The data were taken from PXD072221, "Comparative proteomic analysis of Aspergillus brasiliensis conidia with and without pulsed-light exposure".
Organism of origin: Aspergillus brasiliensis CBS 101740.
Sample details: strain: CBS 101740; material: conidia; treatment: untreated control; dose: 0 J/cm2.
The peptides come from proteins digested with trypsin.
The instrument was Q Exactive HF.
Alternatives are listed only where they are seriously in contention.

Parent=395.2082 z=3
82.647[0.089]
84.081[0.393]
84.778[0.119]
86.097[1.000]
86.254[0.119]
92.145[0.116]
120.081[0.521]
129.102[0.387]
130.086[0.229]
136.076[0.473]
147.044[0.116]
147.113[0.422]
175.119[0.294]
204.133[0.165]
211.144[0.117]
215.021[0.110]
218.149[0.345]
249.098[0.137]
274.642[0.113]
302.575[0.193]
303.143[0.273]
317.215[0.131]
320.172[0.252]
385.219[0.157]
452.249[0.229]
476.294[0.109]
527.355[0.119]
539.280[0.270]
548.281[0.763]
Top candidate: YRLDPSSFAK [0.99]
Modified residues: none | Molecular formula: C54H82N14O16 | Monoisotopic mass: 1182.6033 Da | Precursor mass error: -0.5 ppm | Matched intensity: 75% | Cleavages seen: 6 of 9 | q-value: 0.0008 | Organism: Aspergillus brasiliensis | Neutral mass: 1182.603 Da | Stretches of unproven order: Y1-R2, L3-D4, S7-F8
Peak annotations: {"y1": 147.113, "y2": 218.149, "y4": 452.249, "y5": 539.280, "b2": 320.172, "b4": 548.281, "b4²⁺": 274.642, "y1-H2O": 129.102, "y1-NH3": 130.086, "b2-NH3": 303.143, "internal RLD": 385.219, "imm(K-NH3)": 84.081, "imm(L/I)": 86.097, "imm(F)": 120.081, "imm(Y)": 136.076}